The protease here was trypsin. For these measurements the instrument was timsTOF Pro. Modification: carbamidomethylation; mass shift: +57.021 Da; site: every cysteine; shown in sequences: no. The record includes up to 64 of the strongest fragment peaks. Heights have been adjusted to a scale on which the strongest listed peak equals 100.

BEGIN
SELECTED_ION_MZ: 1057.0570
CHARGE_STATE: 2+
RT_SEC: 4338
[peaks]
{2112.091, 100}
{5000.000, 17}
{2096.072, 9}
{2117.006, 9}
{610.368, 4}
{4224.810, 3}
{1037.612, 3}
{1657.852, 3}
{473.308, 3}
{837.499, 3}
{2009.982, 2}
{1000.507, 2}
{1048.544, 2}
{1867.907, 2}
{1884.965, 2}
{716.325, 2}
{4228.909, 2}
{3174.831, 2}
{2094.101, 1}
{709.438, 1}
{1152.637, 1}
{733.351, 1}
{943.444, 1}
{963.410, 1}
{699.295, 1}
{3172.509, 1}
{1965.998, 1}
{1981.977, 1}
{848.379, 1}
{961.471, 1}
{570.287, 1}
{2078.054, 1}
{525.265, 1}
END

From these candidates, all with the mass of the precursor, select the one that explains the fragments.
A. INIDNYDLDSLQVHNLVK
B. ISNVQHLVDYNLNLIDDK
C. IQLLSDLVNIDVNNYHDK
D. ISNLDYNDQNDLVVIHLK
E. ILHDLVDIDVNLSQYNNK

A
Matches among the b and y ions: 13 for A, 1 for B, 1 for C, 1 for D and 1 for E.

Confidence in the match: confident
Peak identities:
y(4) 473.31
b(5) 570.29
y(5) 610.37
y(6) 709.44
b(6)-NH3 716.33
b(6) 733.35
y(7) 837.50
b(7) 848.38
b(8)-H2O 943.44
b(8) 961.47
y(17)^2 1000.51
y(9) 1037.61
prec-NH3^2 1048.54
y(10) 1152.64
y(14) 1657.85
b(16) 1867.91
y(17)-H2O 1981.98